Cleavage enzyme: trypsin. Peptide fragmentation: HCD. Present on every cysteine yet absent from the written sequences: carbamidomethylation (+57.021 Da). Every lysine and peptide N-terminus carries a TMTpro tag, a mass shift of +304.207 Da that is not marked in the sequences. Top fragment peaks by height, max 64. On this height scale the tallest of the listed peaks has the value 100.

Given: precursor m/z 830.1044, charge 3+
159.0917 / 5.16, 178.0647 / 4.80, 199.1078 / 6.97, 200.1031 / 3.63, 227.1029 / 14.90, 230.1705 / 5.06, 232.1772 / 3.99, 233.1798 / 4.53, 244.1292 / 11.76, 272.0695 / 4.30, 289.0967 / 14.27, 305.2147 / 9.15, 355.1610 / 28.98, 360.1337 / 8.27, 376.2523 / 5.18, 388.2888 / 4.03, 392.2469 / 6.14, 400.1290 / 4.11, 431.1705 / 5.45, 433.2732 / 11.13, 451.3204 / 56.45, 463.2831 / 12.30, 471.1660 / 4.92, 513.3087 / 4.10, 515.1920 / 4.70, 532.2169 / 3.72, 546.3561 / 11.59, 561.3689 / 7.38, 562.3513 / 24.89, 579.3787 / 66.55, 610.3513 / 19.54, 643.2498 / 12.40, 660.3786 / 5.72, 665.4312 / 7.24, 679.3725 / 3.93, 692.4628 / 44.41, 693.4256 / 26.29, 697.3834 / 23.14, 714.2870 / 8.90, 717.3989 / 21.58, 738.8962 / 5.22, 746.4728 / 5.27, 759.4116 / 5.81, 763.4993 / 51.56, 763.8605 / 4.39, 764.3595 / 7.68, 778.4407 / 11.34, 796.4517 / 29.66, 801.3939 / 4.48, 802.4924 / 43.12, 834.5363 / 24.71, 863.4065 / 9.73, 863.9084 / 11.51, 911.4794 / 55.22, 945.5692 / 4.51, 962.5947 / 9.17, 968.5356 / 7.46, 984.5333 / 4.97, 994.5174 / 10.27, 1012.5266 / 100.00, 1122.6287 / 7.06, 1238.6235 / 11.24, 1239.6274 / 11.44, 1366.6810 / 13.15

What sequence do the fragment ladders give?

Given a precursor m/z of 830.1044 and a charge of 3+, the neutral mass equals 2487.291 Da.

y series | from C-terminus | start H2O + H+ (19.018):
y1 451.3204: +432.3026 = K(+304.21)
y2 579.3787: +128.0583 = Q
y3 692.4628: +113.0841 = L/I
y4 763.4993: +71.0365 = A
y5 834.5363: +71.0370 = A
y6 962.5947: +128.0584 = Q
y7 1122.6287: +160.0340 = C(+57.02)
From the end of the y ladder to the whole peptide (MH+): 1365.67 = unidentified residues

Take a proton (1.007) as the start and read the b series from the N-terminus:
b1 392.2469: +391.2396 = S with the terminal +304.21
b2 463.2831: +71.0362 = A
b3 610.3513: +147.0682 = F
b4 697.3834: +87.0321 = S
b5 796.4517: +99.0683 = V
b6 911.4794: +115.0277 = D
b7 1012.5266: +101.0472 = T
b9 1238.6235: +226.0969 = maybe E + P; order not shown
b10 1366.6810: +128.0575 = Q

That gives SAFSVDT<gap 226.0969>QCQAALQK; these steps do not settle the rest. L stands for leucine or isoleucine, which have the same mass.

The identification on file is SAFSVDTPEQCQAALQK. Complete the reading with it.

Gap 226.0969 -> PE (226.095)
Whole peptide: calculated 2487.292 Da, measured 2487.291.

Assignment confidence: 99%
Assignments: {"internal-TP": 199.1078, "internal-QA": 200.1031, "internal-PE": 227.1029, "internal-QC": 289.0967, "tag ion": 305.2147, "internal-PEQ": 355.1610, "internal-CQA": 360.1337, "b1": 392.2469, "internal-CQAA": 431.1705, "y1": 451.3204, "b2": 463.2831, "internal-PEQC": 515.1920, "y2-H2O": 561.3689, "y2-NH3": 562.3513, "y2": 579.3787, "b3": 610.3513, "internal-PEQCQ": 643.2498, "b4-H2O": 679.3725, "y3": 692.4628, "b4": 697.3834, "internal-PEQCQA": 714.2870, "y10(2+)": 738.8962, "y4-NH3": 746.4728, "y4": 763.4993, "b5-H2O": 778.4407, "b5": 796.4517, "y5": 834.5363, "b6": 911.4794, "y6-NH3": 945.5692, "y6": 962.5947, "a7": 984.5333, "b7-H2O": 994.5174, "b7": 1012.5266, "y7": 1122.6287, "b9": 1238.6235, "b9 isotope": 1239.6274, "b10": 1366.6810}